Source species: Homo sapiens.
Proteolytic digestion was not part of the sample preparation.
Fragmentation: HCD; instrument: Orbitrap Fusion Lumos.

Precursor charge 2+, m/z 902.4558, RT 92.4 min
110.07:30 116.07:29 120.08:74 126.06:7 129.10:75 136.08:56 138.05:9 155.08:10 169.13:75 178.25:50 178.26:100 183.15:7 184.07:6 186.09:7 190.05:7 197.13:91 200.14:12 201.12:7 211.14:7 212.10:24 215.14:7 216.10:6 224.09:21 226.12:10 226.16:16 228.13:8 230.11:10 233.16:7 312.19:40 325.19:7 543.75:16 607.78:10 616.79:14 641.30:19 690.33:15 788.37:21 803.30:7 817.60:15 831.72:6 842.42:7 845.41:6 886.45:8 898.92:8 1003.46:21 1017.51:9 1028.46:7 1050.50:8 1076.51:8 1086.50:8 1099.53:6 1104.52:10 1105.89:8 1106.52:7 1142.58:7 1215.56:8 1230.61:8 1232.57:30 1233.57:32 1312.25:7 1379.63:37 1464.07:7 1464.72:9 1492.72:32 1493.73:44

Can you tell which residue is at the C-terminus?
P = proline.

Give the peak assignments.
immonium H 110.07, y1 116.07, immonium F 120.08, y2-H2O 197.13, a2 201.12, y2 215.14, int GSA 216.10, y3 312.19, b11-H2O++ 543.75, b12-H2O++ 607.78, b12++ 616.79, b6 641.30, b13++ 690.33, b7 788.37, b8 845.41, b10 1003.46, a11 1076.51, b11-H2O 1086.50, b11 1104.52, b12-NH3 1215.56, b12 1232.57, b12 isotope 1233.57, b13 1379.63, a14 1464.72, b14 1492.72, b14 isotope 1493.73

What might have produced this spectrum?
{"IDFGHAFGSATQFLPVP": 0.99}

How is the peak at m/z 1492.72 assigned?
m/z 1492.72 is labelled b14, which refers to the first 14 residues (IDFGHAFGSATQFL), charge 1+.